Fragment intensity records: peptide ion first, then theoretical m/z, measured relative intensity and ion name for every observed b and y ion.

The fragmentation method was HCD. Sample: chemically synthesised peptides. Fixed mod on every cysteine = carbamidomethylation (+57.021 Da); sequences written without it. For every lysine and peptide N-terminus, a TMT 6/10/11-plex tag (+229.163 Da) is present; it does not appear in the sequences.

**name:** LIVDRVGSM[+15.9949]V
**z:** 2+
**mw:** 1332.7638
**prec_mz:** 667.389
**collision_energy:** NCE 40
# M/Z	Relative	assignment
118.086	5	y1
265.122	9	y2
343.254	100	b1
352.154	2	y3
409.175	1	y4
413.771	34	b5++
456.338	65	b2
463.305	3	b6++
491.816	7	b7++
535.332	14	b8++
555.407	36	b3
608.850	6	b9++
664.345	6	y6
670.434	53	b4
779.372	3	y7
826.535	1	b5
878.440	2	y8
991.524	3	y9
1069.657	2	b8

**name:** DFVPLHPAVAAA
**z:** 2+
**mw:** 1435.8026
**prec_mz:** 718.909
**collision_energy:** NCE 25
# M/Z	Relative	assignment
161.092	1	y2
331.198	1	y4
345.197	6	b1
469.768	46	b6++
492.266	5	b2
499.287	55	y6
518.295	10	b7++
553.813	65	b8++
591.334	26	b3
603.348	100	b9++
636.346	4	y7
638.866	94	b10++
674.385	75	b11++
688.387	3	b4
801.471	30	b5
846.483	4	y9
938.530	55	b6

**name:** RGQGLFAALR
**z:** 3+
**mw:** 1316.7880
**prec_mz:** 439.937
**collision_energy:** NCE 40
# M/Z	Relative	assignment
175.119	100	y1
193.639	11	b1++
222.150	5	b2++
286.179	6	b3++
288.203	10	y2
314.690	23	b4++
359.240	29	y3
371.232	37	b5++
386.271	4	b1
430.277	68	y4
443.293	32	b2
444.766	83	b6++
480.285	61	b7++
515.803	13	b8++
571.351	3	b3
572.345	3	b9++
577.346	62	y5
628.373	11	b4
690.430	7	y6
741.457	19	b5
747.451	12	y7
875.510	4	y8
888.525	13	b6
932.531	16	y9
959.562	11	b7
1030.599	2	b8

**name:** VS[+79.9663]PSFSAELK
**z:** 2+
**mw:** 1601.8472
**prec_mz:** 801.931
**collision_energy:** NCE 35
# M/Z	Relative	assignment
329.239	79	b1
376.276	100	y1
489.360	70	y2
496.237	29	b2
618.402	27	y3
689.440	25	y4
776.472	38	y5
923.540	19	y6
1010.572	9	y7
1107.625	98	y8
1114.502	4	b8

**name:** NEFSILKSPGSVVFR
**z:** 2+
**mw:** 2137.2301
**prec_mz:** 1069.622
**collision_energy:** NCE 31
# M/Z	Relative	assignment
175.119	74	y1
322.187	15	y2
344.213	42	b1
421.256	18	y3
473.256	89	b2
520.324	10	y4
603.364	18	y9++
620.324	46	b3
659.906	16	y10++
664.378	9	y6
689.411	7	b8++
707.356	57	b4
716.448	16	y11++
759.964	25	y12++
761.430	89	y7
809.964	15	b11++
820.440	51	b5
833.498	60	y13++
848.462	100	y8
859.498	30	b12++
898.019	25	y14++
909.032	31	b13++
933.524	38	b6
982.567	26	b14++
1205.720	37	y9
1290.782	46	b7
1318.804	31	y10
1377.814	21	b8
1431.889	7	y11
1518.921	14	y12
1665.989	12	y13

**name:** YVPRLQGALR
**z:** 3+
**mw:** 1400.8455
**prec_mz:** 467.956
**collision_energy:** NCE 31
# M/Z	Relative	assignment
175.119	100	y1
272.664	3	y5++
288.203	5	y2
329.206	4	y6++
359.240	7	y3
373.232	37	b4++
393.234	33	b1
407.256	5	y7++
416.262	64	y4
429.774	4	b5++
455.783	21	y8++
492.302	94	b2
493.803	9	b6++
505.317	17	y9++
522.314	26	b7++
544.320	64	y5
557.832	89	b8++
614.374	81	b9++
657.404	43	y6
813.505	3	y7
910.558	1	y8
1043.620	2	b7
1114.657	6	b8

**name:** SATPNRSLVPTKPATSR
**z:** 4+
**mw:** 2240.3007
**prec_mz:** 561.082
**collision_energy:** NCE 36
# M/Z	Relative	assignment
175.119	25	y1
428.746	25	b6++
489.287	25	b3
531.289	25	y5
543.827	100	y8++
571.014	50	b12+++
578.338	12	b9++
593.361	25	y9++
627.044	12	b14+++
660.726	12	b15+++
689.737	25	b16+++
693.419	25	y11++

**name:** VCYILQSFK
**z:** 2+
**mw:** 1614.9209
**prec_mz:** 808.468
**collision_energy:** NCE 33
# M/Z	Relative	assignment
329.239	100	b1
376.276	69	y1
489.269	54	b2
523.344	38	y2
610.376	85	y3
652.333	85	b3
738.435	69	y4
765.417	92	b4
851.519	77	y5
878.501	54	b5
964.603	31	y6
1006.559	38	b6
1093.591	23	b7
1127.666	15	y7
1287.697	38	y8

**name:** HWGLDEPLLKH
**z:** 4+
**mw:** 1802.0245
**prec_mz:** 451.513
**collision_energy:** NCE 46
# M/Z	Relative	assignment
156.077	82	y1
184.118	7	b1++
257.171	8	y2++
277.158	8	b2++
305.669	43	b3++
313.713	6	y3++
362.211	5	b4++
367.229	100	b1
370.255	4	y4++
418.781	5	y5++
419.724	37	b5++
484.245	4	b6++
513.335	31	y2
553.308	9	b2
610.330	27	b3
626.419	11	y3
723.414	4	b4
739.503	4	y4
836.556	3	y5
838.441	8	b5
967.484	2	b6

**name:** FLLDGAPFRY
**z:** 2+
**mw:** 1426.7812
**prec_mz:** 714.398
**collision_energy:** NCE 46
# M/Z	Relative	assignment
182.081	2	y1
338.182	9	y2
377.239	96	b1
485.251	3	y3
490.323	71	b2
582.303	16	y4
603.407	26	b3
653.341	6	y5
710.362	100	y6
718.434	73	b4
775.455	81	b5
825.389	5	y7
846.492	29	b6
938.473	4	y8
1051.557	5	y9

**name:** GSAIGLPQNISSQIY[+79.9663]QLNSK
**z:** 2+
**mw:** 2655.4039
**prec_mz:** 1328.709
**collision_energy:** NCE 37
# M/Z	Relative	assignment
287.192	5	b1
374.224	16	b2
376.276	21	y1
445.261	44	b3
463.308	24	y2
558.345	37	b4
577.351	29	y3
615.366	100	b5
690.435	18	y4
728.450	85	b6
818.493	12	y5
953.562	7	b8
1061.523	14	y6
1067.605	14	b9
1174.607	6	y7
1180.689	8	b10
1267.721	4	b11
1354.753	1	b12
1389.698	6	y9
1476.730	8	y10
1482.811	3	b13
1589.814	2	y11
1595.895	2	b14
1703.857	2	y12
1928.968	6	y14

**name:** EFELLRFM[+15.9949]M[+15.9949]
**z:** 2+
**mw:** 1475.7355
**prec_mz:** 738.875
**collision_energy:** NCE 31
# M/Z	Relative	assignment
166.053	25	y1
313.089	26	y2
359.213	100	b1
460.157	18	y3
506.281	23	b2
509.300	71	b6++
582.834	25	b7++
616.258	4	y4
635.324	68	b3
656.352	79	b8++
729.342	8	y5
748.408	55	b4
842.426	12	y6
861.492	36	b5
971.469	5	y7
1118.537	11	y8